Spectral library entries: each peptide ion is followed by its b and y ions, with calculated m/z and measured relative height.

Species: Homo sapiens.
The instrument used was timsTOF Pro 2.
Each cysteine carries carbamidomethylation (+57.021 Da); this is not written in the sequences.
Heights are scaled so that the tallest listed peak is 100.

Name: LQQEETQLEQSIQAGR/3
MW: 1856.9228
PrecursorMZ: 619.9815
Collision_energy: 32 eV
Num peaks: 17
242.150 15 b2
303.178 16 y3
370.208 28 b3
431.236 40 y4
499.251 44 b4
544.320 42 y5
628.294 42 b5
631.352 44 y6
729.341 21 b6
759.411 100 y7
808.897 20 y14++
857.400 16 b7
888.453 13 y8
970.484 20 b8
1001.537 34 y9
1099.527 13 b9
1227.585 13 b10

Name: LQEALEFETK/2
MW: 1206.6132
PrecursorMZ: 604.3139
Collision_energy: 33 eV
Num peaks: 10
242.150 72 b2
442.230 39 b4
524.271 52 y4
555.314 44 b5
653.314 29 y5
684.356 9 b6
766.398 39 y6
837.435 100 y7
966.478 28 y8
1094.536 36 y9

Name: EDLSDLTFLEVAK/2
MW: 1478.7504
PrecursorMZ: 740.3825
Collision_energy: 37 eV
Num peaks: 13
245.077 70 b2
358.161 38 b3
445.193 45 b4
446.261 35 y4
559.345 49 y5
560.220 54 b5
706.413 100 y6
807.461 53 y7
920.545 38 y8
1035.572 65 y9
1122.604 51 y10
1235.688 49 y11
1350.715 22 y12

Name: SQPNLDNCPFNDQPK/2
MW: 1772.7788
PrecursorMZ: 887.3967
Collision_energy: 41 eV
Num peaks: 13
244.166 63 y2
372.224 100 y3
487.251 59 y4
540.278 67 b5
601.294 37 y5
748.362 46 y6
769.348 4 b7
845.415 30 y7
929.378 42 b8
1005.446 27 y8
1119.489 20 y9
1234.516 13 y10
1558.695 60 y13

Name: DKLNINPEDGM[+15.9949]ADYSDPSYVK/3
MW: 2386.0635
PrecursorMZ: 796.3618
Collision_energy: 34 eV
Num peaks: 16
471.256 70 b4
479.729 86 y8++
584.340 73 b5
593.329 52 y5
646.279 73 y11++
698.383 100 b6
708.356 57 y6
715.317 52 b13++
732.303 55 y13++
795.388 38 y7
902.373 59 y16++
958.452 64 y8
1015.936 65 y18++
1039.505 26 b9
1073.479 34 y9
1096.527 69 b10

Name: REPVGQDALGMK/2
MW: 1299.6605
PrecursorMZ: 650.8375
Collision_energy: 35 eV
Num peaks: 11
335.175 100 y3
482.272 68 b4
519.296 46 y5
539.294 64 b5
667.352 42 b6
782.379 26 b7
819.403 63 y8
853.416 61 b8
966.500 63 b9
1023.522 73 b10
1154.562 65 b11

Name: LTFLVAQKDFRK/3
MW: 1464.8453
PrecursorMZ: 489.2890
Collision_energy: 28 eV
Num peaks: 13
446.754 24 y7++
450.282 42 y3
451.279 20 b8++
496.288 39 y8++
552.830 54 y9++
565.309 25 y4
626.364 100 y10++
676.888 59 y11++
693.404 24 y5
821.463 24 y6
892.500 25 y7
991.568 22 y8
1104.652 24 y9

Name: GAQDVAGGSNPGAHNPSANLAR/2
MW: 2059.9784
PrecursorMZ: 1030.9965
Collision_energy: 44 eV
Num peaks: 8
542.257 65 b6
599.278 73 b7
656.300 76 b8
728.405 62 y7
842.448 100 y8
857.375 67 b10
979.507 31 y9
1204.618 46 y12

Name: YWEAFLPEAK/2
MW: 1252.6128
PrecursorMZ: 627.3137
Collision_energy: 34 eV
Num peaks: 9
350.150 95 b2
444.245 62 y4
479.193 79 b3
550.230 71 b4
557.329 100 y5
704.398 63 y6
775.435 60 y7
904.477 63 y8
1090.557 64 y9